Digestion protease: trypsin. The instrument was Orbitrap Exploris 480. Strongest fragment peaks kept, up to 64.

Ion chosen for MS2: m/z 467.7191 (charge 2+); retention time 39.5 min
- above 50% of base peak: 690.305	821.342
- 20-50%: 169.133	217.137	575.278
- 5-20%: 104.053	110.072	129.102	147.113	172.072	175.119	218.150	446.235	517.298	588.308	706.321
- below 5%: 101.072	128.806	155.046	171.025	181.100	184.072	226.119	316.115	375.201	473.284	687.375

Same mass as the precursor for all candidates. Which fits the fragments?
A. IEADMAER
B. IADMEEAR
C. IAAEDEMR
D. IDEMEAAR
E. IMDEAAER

Final answer: E, IMDEAAER. Matches among the b and y ions: 3 for A, 3 for B, 2 for C, 4 for D and 6 for E.

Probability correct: 0.99
Interpreted peaks:
175.119 y1
375.201 y3
446.235 y4
575.278 y5
690.305 y6
821.342 y7
217.137 a2
316.115 internal DEA
104.053 immonium M